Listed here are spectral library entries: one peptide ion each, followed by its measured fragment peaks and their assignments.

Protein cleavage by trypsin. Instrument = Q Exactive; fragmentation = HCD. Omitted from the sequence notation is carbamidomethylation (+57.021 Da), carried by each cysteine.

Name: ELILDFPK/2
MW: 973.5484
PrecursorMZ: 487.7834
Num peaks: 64
69.071 23
70.066 83 immonium P
72.081 85
74.061 11
84.045 40 immonium E-H2O
84.081 46 immonium K-NH3
86.097 999 immonium L/I
86.102 11
87.056 28
88.040 31 immonium D
92.139 18
101.060 14
101.071 19
101.108 11 immonium K
102.055 48 a1
110.072 21
120.081 148 immonium F
129.066 16
129.102 62 y1-H2O
130.086 18 y1-NH3
132.102 13
133.086 10
136.076 37
141.066 13
143.118 13
147.113 61 y1
159.092 16
173.128 18
175.119 32
183.113 18
185.165 31
187.144 13
197.128 115
199.181 60 int(LI-CO)
200.139 13
201.123 143 int(LD-CO)
203.139 10
213.159 12
215.139 205 a2
225.123 27 b2-H2O
226.155 37 y2-H2O
227.175 33 int(LI)
229.118 42 int(LD)
229.155 12
235.108 10
239.114 17
243.134 71 b2
244.165 276 y2
310.212 22
338.207 21 b3-H2O
342.202 37 int(ILD)
391.234 88 y3
401.286 14
506.261 90 y4
516.313 23
517.317 23
600.821 11
619.345 163 y5
630.402 18
727.415 11
732.429 72 y6
743.444 12
744.443 41
761.416 12
Confidence: very high

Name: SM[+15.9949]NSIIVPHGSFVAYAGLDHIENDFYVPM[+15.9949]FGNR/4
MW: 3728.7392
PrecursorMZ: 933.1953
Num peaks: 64
285.120 68 b3-CH4SO
297.156 62 int(NSI-H2O)
314.207 83 int(SII)
315.166 218 int(NSI)
337.174 68 y6-CH4SO++
344.197 47
346.183 63 y3
349.118 151 b3
362.207 49
369.174 352 y6++
418.139 171 b4-H2O
428.251 144 int(NSII)
436.150 168 b4
493.252 132 y4
504.210 48
531.224 132 b5-H2O
549.234 47 b5
625.311 77 int(PHGSFV)
640.287 53 y5
644.308 52 b6-H2O
673.342 624 y6-CH4SO
696.342 50
737.340 999 y6
772.411 96 y7-CH4SO
779.366 58
836.408 149 y7
878.438 78
912.421 48 y24+++
935.477 67 y8-CH4SO
958.112 50 y25+++
961.434 61
969.457 43
984.545 44
984.793 56
985.038 60
986.457 46
990.461 110 y26+++
991.450 70
999.472 113 y8
1066.122 190
1066.623 302
1082.545 70 y9-CH4SO
1118.529 64
1146.540 89 y9
1166.569 65
1173.038 44 y20++
1173.542 83 y20++ isotope
1215.574 76
1261.593 46
1277.547 61
1292.610 108 b24++
1352.643 52
1366.148 94 b25++
1375.611 73 y11
1439.672 48
1440.654 102 y12-CH4SO
1447.675 49 b26++
1453.192 58 y26-CH4SO++
1453.691 125 y26-CH4SO++ isotope
1485.188 137 y26++
1504.653 141 y12
1617.731 45 y13
1823.833 67
1824.840 95
Confidence: very high

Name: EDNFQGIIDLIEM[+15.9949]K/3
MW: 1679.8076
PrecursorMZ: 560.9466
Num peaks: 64
120.081 819 immonium F
129.066 85
129.102 597 y1-H2O
130.086 137 y1-NH3
136.076 421
143.118 485
147.113 311 y1
157.134 69
173.128 142
175.119 137
181.061 70
186.087 160 int(QG)
187.071 77
199.071 78
199.180 324 int(II-CO)
200.139 197
201.123 709 int(ID-CO)
213.087 147
215.139 139 int(IE-CO)
227.066 218 b2-H2O
227.175 185 int(II)
229.118 792 int(ID)
230.077 83 int(DN)
230.150 596 y2-CH4SO
243.133 236 int(IE)
245.076 75 b2
249.159 295
254.150 80
262.119 74 int(NF)
276.135 273 y2-H2O
277.085 131 int(EM[+15.9949])
294.148 891 y2
299.172 132 int(QGI)
308.621 137
317.626 155
341.109 503 b3-H2O
341.182 774
342.202 324 int(IID)
359.119 364 b3
359.192 233 y3-CH4SO
399.224 67 int(GIID)
405.180 619 y3-H2O
423.190 754 y3
443.156 125
460.183 244
471.245 193 int(DLIE)
472.276 507 y4-CH4SO
488.177 400 b4-H2O
506.188 204 b4
536.274 764 y4
545.199 155
585.362 237 y5-CH4SO
649.358 511 y5
656.232 231
673.258 543 b6-H2O
674.242 545 b6-NH3
691.266 406 b6
700.385 720 y6-CH4SO
764.384 999 y6
786.341 74 b7-H2O
787.324 302 b7-NH3
804.350 136 b7
813.472 491 y7-CH4SO
877.468 360 y7
Confidence: very high

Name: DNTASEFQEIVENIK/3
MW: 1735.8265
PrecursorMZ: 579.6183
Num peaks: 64
120.081 921 immonium F
129.102 154 y1-H2O
130.050 92
130.065 323
130.086 109 y1-NH3
136.076 347
147.113 250 y1
150.055 184
152.071 80
156.077 210
159.092 411
165.069 209
175.087 95
178.050 445
183.149 241
185.056 97
185.071 104
185.165 99
187.144 214
191.118 129
199.071 111
205.061 93
211.144 409
215.139 107
217.082 123
229.118 88
230.077 225 b2
233.128 115
244.093 83
246.181 153
255.145 82
258.109 103
259.075 90
259.108 96
260.197 82 y2
276.101 599
276.134 109
277.118 86
285.205 214
298.155 164
313.114 162 b3-H2O
324.228 475
325.186 91
331.125 100 b3
334.140 98
343.161 147 int(VEN)
359.265 238
364.129 99
374.240 135 y3
384.151 105 b4-H2O
389.185 582
423.297 212
476.217 151
485.273 81 y4-H2O
503.283 267 y4
545.238 92
569.403 999
600.226 121 b6-H2O
602.351 461 y5
682.486 338
692.292 83
715.435 246 y6
844.477 291 y7
868.565 214
Confidence: very high

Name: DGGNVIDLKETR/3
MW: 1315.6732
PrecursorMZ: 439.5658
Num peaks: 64
102.055 58 immonium E
115.050 53
120.081 80
127.050 171
129.102 447
130.086 51
136.076 115
143.118 395
145.061 226 a2
147.112 95
155.045 63 b2-H2O
170.092 57
171.113 439
172.071 213
173.055 225 b2
175.119 133 y1
181.061 75
184.072 44
185.165 999
186.123 150
187.107 100
193.061 69
200.102 57
201.123 76
212.066 48 b3-H2O
213.159 366
214.119 48
225.159 46
229.093 60 int(GGN)
229.118 54
230.077 62 b3
258.642 44 y4-NH3++
262.086 57
262.139 46
265.194 47
267.155 51 y4++
271.139 70 int(GNV)
276.166 158 y2
303.213 55
323.697 207 y5++
339.203 44
381.211 193 y6++
388.710 46
405.209 143 y3
406.899 45
407.233 57
416.297 79
437.753 185 y7++
473.763 122
484.301 57
487.287 76 y8++
523.298 102
529.382 142
533.302 129 y4
546.298 59
560.339 99
628.451 69
646.387 121 y5
761.414 245 y6
776.413 249
833.437 47
874.497 125 y7
875.488 184
946.519 84
Confidence: very high

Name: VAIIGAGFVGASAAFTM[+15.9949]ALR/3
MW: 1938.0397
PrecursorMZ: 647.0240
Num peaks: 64
136.076 265
143.118 439 a2
147.113 174
157.097 118 int(VG)
157.133 180 int(AI-CO)
159.076 204 int(AS)
171.113 931 b2
173.128 364
175.119 588 y1
177.102 107 int(GF-CO)
183.149 229
185.128 174 int(AI)
185.165 108
187.144 165
198.087 205
199.180 338 int(II-CO)
201.123 289
205.097 107 int(GF)
211.144 136
215.139 190
219.116 356
219.149 144
227.175 156 int(II)
228.134 167 int(VGA)
230.113 126 int(ASA)
239.175 306
242.150 122 int(IGA)
247.111 111
284.197 999 b3
288.203 223 y2
299.171 154 int(IGAG)
304.165 148 y5++
305.161 312
333.155 193 int(GAGF)
341.218 118
359.240 231 y3
397.281 111 b4
404.231 193
412.256 141
416.261 111
418.244 114
432.224 234
442.278 126 y4-CH4SO
469.276 137
498.339 256
500.284 135
506.275 241 y4
543.326 460 y5-CH4SO
582.362 159 b7
607.323 572 y5
631.887 138
690.392 707 y6-CH4SO
715.401 182
729.429 248 b8
754.390 752 y6
761.430 669 y7-CH4SO
825.428 723 y7
832.467 317 y8-CH4SO
896.468 260 y8
919.498 352 y9-CH4SO
983.498 321 y9
1047.559 392 y11-CH4SO
1111.556 474 y11
1210.622 111 y12
Confidence: very high